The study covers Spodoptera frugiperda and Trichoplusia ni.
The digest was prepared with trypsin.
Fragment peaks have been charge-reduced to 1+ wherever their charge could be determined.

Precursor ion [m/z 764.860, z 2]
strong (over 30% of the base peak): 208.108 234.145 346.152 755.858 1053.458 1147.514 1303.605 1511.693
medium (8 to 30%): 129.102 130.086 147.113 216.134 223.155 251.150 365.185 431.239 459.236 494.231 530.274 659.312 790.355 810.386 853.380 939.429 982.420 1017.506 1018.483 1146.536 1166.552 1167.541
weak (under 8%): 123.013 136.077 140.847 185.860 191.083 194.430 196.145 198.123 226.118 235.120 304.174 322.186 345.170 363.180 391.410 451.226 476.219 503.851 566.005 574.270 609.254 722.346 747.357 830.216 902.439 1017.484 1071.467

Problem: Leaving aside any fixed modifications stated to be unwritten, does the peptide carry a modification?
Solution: No reportable modification.

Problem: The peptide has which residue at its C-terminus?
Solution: Lysine, i.e. K.

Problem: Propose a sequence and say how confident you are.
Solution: QPHLAEMLDEMSK - firm

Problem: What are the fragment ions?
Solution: y1-H2O at 129.10; y1-NH3 at 130.09; y1 at 147.11; a2 at 198.12; b2-H2O at 208.11; y2-H2O at 216.13; int. HL-CO at 223.16; b2 at 226.12; y2 at 234.15; int. PH at 235.12; int. HL at 251.15; int. HLA at 322.19; b3-H2O at 345.17; b3-NH3 at 346.15; b3 at 363.18; y3 at 365.19; b4-NH3 at 459.24; y4-H2O at 476.22; y4 at 494.23; b5-NH3 at 530.27; y5 at 609.25; b6-NH3 at 659.31; y6 at 722.35; precursor-H2O++ at 755.86; b7-NH3 at 790.36; y7 at 853.38; y8 at 982.42; b9-H2O at 1017.48; b9-NH3 at 1018.48; y9 at 1053.46; b10-H2O at 1146.54; b10-NH3 at 1147.51; y10 at 1166.55; y11 at 1303.61